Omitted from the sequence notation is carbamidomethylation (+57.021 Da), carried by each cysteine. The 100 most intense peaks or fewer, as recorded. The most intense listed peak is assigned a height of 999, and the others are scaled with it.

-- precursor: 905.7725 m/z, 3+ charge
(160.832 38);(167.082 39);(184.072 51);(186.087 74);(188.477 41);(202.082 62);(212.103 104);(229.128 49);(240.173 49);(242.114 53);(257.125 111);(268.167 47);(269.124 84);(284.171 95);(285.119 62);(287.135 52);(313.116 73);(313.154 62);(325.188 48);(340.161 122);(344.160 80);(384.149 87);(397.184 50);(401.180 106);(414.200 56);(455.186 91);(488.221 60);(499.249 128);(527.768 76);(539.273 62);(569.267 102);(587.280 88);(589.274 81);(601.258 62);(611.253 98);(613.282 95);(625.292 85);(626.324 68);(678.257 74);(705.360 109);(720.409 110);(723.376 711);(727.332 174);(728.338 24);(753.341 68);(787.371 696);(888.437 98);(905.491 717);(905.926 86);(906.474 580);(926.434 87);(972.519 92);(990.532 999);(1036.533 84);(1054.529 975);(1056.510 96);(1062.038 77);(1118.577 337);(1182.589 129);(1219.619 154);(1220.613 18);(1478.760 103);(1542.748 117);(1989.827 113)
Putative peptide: AANSGASSVGAGATAGTTTGAPGLPTTGM(+15.99)HK, 0.90
Modified residues: oxidation on M29 | Chemical formula: C110H183N35O43S | Theoretical neutral mass: 2714.2930 Da | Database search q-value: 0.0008
Peak assignments: 284.17 = y2, 488.22 = y4, 589.27 = y5, 787.37 = y7, 1054.53 = y10, 527.77 = y10²⁺, 1182.59 = y12, 1542.75 = y16, 257.13 = b3, 344.16 = b4, 401.18 = b5, 626.32 = y6-CH4SO, 723.38 = y7-CH4SO, 990.53 = y10-CH4SO, 1036.53 = y10-H2O, 1478.76 = y16-CH4SO, 384.15 = b5-NH3, 455.19 = b6-NH3, 727.33 = b9-H2O, 229.13 = a3, 186.09 = internal-GAG, 728.34 = b9-H2O M+1

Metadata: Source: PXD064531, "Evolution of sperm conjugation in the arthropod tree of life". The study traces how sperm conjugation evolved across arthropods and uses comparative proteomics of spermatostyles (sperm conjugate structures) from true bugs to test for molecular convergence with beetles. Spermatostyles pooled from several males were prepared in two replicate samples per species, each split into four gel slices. Recorded for this sample: organism: Cuerna striata; material: spermatostyles (pooled from several males); extract: SDS-PAGE gel slice, in-gel tryptic digest; fraction: gel slice 3. The peptides come from proteins digested with trypsin. Instrument of acquisition: Orbitrap Fusion Lumos.